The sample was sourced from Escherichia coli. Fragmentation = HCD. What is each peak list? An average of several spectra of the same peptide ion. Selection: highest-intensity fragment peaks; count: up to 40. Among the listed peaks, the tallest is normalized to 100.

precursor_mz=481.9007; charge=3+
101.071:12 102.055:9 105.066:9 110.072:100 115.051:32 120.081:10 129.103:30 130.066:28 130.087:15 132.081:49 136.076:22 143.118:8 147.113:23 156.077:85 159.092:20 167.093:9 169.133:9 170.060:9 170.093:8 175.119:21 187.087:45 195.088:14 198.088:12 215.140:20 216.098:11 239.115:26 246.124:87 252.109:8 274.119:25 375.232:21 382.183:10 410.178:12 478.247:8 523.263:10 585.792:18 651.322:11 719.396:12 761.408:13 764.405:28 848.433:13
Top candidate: SWSQGHLQINHH
Confidence: probable, 90%
Close rivals: nothing close
Modified residues: none
Formula: C63H90N22O18
Theoretical neutral mass: 1442.6803 Da
Intensity explained: 42%
Fragment annotation: 101.071 = imm. Q | 110.072 = imm. H | 156.077 = y1 | 159.092 = imm. W | 246.124 = a2 | 274.119 = b2 | 410.178 = internal SQGH | 478.247 = y8²⁺ | 585.792 = y10²⁺ | 761.408 = y6